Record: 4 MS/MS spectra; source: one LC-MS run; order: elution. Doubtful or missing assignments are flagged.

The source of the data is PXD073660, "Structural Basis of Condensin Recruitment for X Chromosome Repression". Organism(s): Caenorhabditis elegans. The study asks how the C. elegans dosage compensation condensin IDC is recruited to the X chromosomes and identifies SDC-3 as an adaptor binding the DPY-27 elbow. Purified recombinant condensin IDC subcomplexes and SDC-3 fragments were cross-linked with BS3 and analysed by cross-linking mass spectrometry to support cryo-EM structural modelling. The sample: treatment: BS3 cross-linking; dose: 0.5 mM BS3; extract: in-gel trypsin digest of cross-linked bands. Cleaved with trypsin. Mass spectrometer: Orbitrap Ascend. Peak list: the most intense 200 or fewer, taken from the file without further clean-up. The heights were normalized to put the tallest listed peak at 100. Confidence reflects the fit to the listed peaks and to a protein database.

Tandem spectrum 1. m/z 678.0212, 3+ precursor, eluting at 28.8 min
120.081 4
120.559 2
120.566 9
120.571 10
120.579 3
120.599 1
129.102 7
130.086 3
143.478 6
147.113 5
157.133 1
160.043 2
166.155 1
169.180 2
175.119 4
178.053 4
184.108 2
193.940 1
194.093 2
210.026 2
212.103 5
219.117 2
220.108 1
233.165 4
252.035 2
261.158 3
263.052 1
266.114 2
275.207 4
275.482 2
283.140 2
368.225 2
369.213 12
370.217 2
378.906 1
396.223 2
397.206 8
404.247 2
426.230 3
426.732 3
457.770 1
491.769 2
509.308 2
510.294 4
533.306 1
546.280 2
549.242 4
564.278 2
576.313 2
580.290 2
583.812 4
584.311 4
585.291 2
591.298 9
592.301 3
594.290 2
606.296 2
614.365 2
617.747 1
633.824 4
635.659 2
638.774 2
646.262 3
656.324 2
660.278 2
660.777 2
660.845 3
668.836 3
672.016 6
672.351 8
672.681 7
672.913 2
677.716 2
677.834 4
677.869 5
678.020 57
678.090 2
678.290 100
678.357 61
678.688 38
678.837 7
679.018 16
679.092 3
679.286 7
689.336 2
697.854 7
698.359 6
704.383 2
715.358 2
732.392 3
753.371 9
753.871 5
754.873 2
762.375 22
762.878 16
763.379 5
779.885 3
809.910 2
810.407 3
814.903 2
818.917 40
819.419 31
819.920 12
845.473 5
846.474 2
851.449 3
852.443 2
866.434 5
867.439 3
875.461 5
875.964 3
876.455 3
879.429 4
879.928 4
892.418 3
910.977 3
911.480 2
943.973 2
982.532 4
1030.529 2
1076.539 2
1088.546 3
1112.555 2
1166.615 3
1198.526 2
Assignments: {"147.113": "y1 +K", "275.207": "y2 +K", "404.247": "y3 +E", "732.392": "y6 +EQA", "845.473": "y7 +L", "982.532": "y8 +H", "491.769": "y8²⁺", "1166.615": "y10 +PS", "583.812": "y10²⁺", "697.854": "y12²⁺ +NN", "762.375": "y13²⁺ +E", "818.917": "y14²⁺ +I", "875.461": "y15²⁺ +I", "910.977": "y16²⁺ +A", "212.103": "b2 +QT(-h2o)", "283.140": "b3 +A", "396.223": "b4 +I", "509.308": "b5 +I", "866.434": "b8 +ENN", "594.290": "b11²⁺ +PSH", "715.358": "b13²⁺ +LE", "814.903": "b15²⁺ +QA", "879.429": "b16²⁺ +E", "129.102": "y1-H2O", "130.086": "y1-NH3", "689.336": "y12-NH3²⁺", "753.371": "y13-H2O²⁺", "809.910": "y14-H2O²⁺", "810.407": "y14-NH3²⁺", "943.973": "y17-NH3²⁺", "194.093": "b2-H2O", "266.114": "b3-NH3", "585.291": "b11-H2O²⁺", "184.108": "a2", "672.016": "prec-H2O³⁺", "678.020": "prec³⁺", "564.278": "internal PSHLE", "584.311": "y10²⁺ 13C", "672.351": "prec-H2O³⁺ 13C", "672.681": "prec-H2O³⁺ 13C2", "678.357": "prec³⁺ 13C", "678.688": "prec³⁺ 13C2", "679.018": "prec³⁺ 13C3", "698.359": "y12²⁺ 13C", "753.871": "y13-H2O²⁺ 13C", "762.878": "y13²⁺ 13C", "763.379": "y13²⁺ 13C2", "819.419": "y14²⁺ 13C", "819.920": "y14²⁺ 13C2", "846.474": "y7 13C", "867.439": "b8 13C", "875.964": "y15²⁺ 13C", "879.928": "b16²⁺ 13C", "911.480": "y16²⁺ 13C"}
Candidates:
#1 QT(-h2o)AIIENNPSHLEQAEKK	strong, 85%
#2 something unlisted	very weak, 15%

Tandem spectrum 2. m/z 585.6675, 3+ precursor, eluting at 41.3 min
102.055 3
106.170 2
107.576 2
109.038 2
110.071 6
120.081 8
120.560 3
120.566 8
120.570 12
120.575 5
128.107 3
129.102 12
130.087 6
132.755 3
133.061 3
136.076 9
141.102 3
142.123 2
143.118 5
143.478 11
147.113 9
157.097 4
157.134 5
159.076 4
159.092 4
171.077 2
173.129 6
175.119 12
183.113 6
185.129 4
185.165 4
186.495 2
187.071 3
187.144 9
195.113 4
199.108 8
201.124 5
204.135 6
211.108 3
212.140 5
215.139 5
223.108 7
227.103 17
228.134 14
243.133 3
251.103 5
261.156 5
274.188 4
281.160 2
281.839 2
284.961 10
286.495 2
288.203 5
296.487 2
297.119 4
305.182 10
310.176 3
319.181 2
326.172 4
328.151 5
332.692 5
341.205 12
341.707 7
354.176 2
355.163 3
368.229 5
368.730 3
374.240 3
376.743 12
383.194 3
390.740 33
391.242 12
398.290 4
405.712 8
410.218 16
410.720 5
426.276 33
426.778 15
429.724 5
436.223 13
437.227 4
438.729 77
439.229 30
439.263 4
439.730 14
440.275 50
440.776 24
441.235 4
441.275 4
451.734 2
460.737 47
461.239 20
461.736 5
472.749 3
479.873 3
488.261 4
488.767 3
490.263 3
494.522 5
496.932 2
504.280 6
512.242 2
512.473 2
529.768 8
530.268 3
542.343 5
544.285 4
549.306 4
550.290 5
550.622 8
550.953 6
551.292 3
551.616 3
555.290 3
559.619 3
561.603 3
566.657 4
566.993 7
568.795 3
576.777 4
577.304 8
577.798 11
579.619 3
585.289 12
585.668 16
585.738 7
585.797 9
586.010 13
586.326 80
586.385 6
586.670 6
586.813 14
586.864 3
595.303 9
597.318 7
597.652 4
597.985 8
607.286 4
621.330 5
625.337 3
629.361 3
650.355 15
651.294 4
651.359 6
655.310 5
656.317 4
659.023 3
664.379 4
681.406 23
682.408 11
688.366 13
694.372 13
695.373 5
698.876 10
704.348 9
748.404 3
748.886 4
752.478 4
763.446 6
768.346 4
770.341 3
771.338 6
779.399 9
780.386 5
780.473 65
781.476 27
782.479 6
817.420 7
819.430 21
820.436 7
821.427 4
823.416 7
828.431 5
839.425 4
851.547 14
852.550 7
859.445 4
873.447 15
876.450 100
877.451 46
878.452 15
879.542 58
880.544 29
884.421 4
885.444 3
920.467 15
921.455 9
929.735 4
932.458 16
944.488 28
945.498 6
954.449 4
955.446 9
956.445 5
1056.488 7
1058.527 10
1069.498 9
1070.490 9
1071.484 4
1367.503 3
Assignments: {"204.135": "y1 +K(cam)", "305.182": "y2 +T", "436.223": "y3 +M", "549.306": "y4 +I", "650.355": "y5 +T", "779.399": "y6 +E", "876.450": "y7 +P", "438.729": "y7²⁺", "488.261": "y8²⁺ +V", "398.290": "b3 +KIR", "681.406": "b6 +PAD", "341.205": "b6²⁺", "780.473": "b7 +V", "390.740": "b7²⁺", "879.542": "b8 +V", "440.275": "b8²⁺", "429.724": "y7-H2O²⁺", "748.404": "y13-H2O²⁺", "748.886": "y13-NH3²⁺", "664.379": "b6-NH3", "332.692": "b6-NH3²⁺", "763.446": "b7-NH3", "752.478": "a7", "851.547": "a8", "585.668": "prec³⁺", "159.076": "internal AD-CO", "187.071": "internal AD", "187.144": "internal TI-CO", "199.108": "internal PE-CO", "215.139": "internal TI", "227.103": "internal PE", "326.172": "internal VPE", "328.151": "internal PET", "383.194": "internal PADV", "441.235": "internal PETI", "102.055": "imm E", "341.707": "b6²⁺ 13C", "391.242": "b7²⁺ 13C", "437.227": "y3 13C", "439.229": "y7²⁺ 13C", "439.730": "y7²⁺ 13C2", "440.776": "b8²⁺ 13C", "441.275": "b8²⁺ 13C2", "488.767": "y8²⁺ 13C", "651.359": "y5 13C", "682.408": "b6 13C", "781.476": "b7 13C", "782.479": "b7 13C2", "852.550": "a8 13C", "877.451": "y7 13C", "878.452": "y7 13C2", "880.544": "b8 13C"}
Candidates:
#1 KIRPADVVPETIMTK(cam)	very weak, 35%
#2 KIRPADVVPETIM(cam)TK	very weak, 35%
#3 something unlisted	very weak, 30%
Same sequence; the site is what is uncertain.

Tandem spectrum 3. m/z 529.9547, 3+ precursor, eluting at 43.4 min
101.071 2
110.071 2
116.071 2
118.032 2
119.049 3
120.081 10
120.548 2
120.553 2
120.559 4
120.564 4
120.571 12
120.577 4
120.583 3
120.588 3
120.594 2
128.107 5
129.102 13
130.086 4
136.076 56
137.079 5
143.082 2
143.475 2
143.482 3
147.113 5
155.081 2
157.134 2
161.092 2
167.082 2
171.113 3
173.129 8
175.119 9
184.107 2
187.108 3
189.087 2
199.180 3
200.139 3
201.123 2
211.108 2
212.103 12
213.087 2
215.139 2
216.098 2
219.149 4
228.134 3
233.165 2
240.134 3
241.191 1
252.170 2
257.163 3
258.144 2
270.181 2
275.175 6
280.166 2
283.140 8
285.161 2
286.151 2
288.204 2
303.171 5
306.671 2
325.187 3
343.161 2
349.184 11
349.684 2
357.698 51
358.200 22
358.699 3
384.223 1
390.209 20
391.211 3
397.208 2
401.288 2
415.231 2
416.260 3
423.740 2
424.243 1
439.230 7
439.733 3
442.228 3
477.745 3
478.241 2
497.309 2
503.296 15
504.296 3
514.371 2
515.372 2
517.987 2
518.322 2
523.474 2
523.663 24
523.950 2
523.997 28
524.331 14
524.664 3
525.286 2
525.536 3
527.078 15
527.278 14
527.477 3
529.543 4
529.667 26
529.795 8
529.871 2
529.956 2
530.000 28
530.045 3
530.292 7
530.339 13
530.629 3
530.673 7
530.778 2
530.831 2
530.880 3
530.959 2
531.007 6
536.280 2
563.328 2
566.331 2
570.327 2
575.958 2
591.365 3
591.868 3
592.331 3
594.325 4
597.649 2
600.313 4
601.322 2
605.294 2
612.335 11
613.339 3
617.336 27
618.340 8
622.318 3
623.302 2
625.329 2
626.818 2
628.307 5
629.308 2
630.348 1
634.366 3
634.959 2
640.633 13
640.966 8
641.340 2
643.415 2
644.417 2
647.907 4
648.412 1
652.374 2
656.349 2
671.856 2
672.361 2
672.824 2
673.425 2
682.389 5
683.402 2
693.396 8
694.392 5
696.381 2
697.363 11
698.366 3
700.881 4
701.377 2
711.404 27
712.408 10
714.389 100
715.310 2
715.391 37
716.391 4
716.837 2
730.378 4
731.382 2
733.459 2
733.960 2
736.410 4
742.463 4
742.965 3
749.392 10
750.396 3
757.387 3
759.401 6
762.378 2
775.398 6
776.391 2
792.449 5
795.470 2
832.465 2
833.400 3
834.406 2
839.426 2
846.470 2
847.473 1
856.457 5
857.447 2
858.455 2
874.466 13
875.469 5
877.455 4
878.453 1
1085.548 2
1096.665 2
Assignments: {"175.119": "y1 +R", "390.209": "y3 +SQ", "503.296": "y4 +I", "617.336": "y5 +N", "714.389": "y6 +P", "357.698": "y6²⁺", "877.455": "y7 +Y", "439.230": "y7²⁺", "270.181": "b2 +(ac)-VK", "384.223": "b3 +N", "497.309": "b4 +L", "612.335": "b5 +D", "306.671": "b5²⁺", "711.404": "b6 +V", "874.466": "b7 +Y", "286.151": "y2-NH3", "600.313": "y5-NH3", "696.381": "y6-H2O", "697.363": "y6-NH3", "349.184": "y6-NH3²⁺", "252.170": "b2-H2O", "594.325": "b5-H2O", "693.396": "b6-H2O", "856.457": "b7-H2O", "857.447": "b7-NH3", "477.745": "b8-NH3²⁺", "846.470": "a7", "523.950": "prec-H2O³⁺", "529.956": "prec³⁺", "173.129": "internal IS-CO", "184.107": "internal PN-CO", "200.139": "internal NL-CO", "201.123": "internal IS", "212.103": "internal PN", "216.098": "internal SQ", "228.134": "internal NL", "325.187": "internal PNI", "343.161": "internal NLD", "442.228": "internal NLDV", "101.071": "imm Q", "136.076": "imm Y", "137.079": "imm Y 13C", "349.684": "y6-NH3²⁺ 13C", "358.200": "y6²⁺ 13C", "358.699": "y6²⁺ 13C2", "391.211": "y3 13C", "439.733": "y7²⁺ 13C", "504.296": "y4 13C", "601.322": "y5-NH3 13C", "613.339": "b5 13C", "618.340": "y5 13C", "698.366": "y6-NH3 13C", "712.408": "b6 13C", "715.391": "y6 13C", "716.391": "y6 13C2", "847.473": "a7 13C", "858.455": "b7-NH3 13C", "875.469": "b7 13C", "878.453": "y7 13C"}
Candidates:
#1 (ac)-VKNLDVYPNISQR	moderate, 75%
#2 VK(ac)NLDVYPNISQR	very weak, 5%
#3 something unlisted	very weak, 20%
Same sequence; the site is what is uncertain.

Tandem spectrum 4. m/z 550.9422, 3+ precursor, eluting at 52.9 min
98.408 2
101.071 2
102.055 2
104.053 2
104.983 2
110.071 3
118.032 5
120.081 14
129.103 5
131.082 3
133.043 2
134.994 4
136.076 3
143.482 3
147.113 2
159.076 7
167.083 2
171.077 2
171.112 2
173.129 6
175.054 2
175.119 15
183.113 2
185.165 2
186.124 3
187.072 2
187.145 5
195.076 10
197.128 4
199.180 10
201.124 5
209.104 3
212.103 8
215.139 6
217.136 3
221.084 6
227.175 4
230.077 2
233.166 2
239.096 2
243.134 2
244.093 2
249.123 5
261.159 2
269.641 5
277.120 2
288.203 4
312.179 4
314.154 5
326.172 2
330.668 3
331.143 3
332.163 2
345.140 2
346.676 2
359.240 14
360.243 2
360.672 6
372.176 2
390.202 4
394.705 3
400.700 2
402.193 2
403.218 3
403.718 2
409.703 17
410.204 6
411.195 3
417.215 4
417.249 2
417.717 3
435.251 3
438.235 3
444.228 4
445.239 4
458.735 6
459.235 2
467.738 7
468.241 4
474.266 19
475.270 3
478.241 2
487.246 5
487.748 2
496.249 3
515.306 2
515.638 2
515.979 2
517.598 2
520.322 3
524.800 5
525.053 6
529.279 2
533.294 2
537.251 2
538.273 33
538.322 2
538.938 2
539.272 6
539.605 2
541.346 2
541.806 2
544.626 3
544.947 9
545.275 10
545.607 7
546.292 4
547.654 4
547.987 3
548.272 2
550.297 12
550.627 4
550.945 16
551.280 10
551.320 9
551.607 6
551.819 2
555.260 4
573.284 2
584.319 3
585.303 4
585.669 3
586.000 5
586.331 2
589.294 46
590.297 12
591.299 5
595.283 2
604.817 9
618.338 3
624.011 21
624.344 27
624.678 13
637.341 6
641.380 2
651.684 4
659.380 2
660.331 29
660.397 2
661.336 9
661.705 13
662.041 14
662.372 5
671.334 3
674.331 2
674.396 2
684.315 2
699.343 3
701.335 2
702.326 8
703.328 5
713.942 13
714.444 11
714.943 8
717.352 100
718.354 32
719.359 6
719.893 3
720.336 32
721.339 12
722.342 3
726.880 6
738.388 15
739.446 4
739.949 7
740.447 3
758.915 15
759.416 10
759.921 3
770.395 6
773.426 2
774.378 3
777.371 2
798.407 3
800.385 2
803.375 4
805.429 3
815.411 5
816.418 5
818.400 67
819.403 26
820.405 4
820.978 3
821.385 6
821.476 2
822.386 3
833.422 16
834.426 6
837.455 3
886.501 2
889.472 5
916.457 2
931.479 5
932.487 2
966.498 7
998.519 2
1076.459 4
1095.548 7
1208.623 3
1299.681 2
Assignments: {"175.119": "y1 +R", "288.203": "y2 +I", "359.240": "y3 +A", "474.266": "y4 +D", "589.294": "y5 +D", "660.331": "y6 +A", "330.668": "y6²⁺", "717.352": "y7 +G", "818.400": "y8 +T", "409.703": "y8²⁺", "931.479": "y9 +I", "331.143": "b2 +(ac)-C(cam)K", "444.228": "b3 +L", "720.336": "b5 +FE", "360.672": "b5²⁺", "833.422": "b6 +I", "417.215": "b6²⁺", "467.738": "b7²⁺ +T", "496.249": "b8²⁺ +G", "699.343": "y7-H2O", "800.385": "y8-H2O", "400.700": "y8-H2O²⁺", "573.284": "b4-H2O", "702.326": "b5-H2O", "815.411": "b6-H2O", "916.457": "b7-H2O", "458.735": "b7-H2O²⁺", "487.246": "b8-H2O²⁺", "175.054": "a1", "805.429": "a6", "550.945": "prec³⁺", "131.082": "internal TG-CO", "159.076": "internal TG", "187.072": "internal AD", "187.145": "internal IT-CO", "197.128": "internal IT-H2O", "215.139": "internal IT", "233.166": "internal LF-CO", "243.134": "internal EI", "244.093": "internal GAD", "249.123": "internal FE-CO", "261.159": "internal LF", "277.120": "internal FE", "345.140": "internal TGAD", "390.202": "internal LFE", "102.055": "imm E", "120.081": "imm F", "133.043": "imm C(cam)", "360.243": "y3 13C", "410.204": "y8²⁺ 13C", "417.717": "b6²⁺ 13C", "459.235": "b7-H2O²⁺ 13C", "468.241": "b7²⁺ 13C", "475.270": "y4 13C", "487.748": "b8-H2O²⁺ 13C", "551.280": "prec³⁺ 13C", "590.297": "y5 13C", "591.299": "y5 13C2", "661.336": "y6 13C", "703.328": "b5-H2O 13C", "718.354": "y7 13C", "719.359": "y7 13C2", "721.339": "b5 13C", "722.342": "b5 13C2", "816.418": "b6-H2O 13C", "819.403": "y8 13C", "820.405": "y8 13C2", "834.426": "b6 13C", "932.487": "y9 13C"}
Candidates:
#1 (ac)-C(cam)KLFEITGADDAIR	strong, 85%
#2 something unlisted	very weak, 15%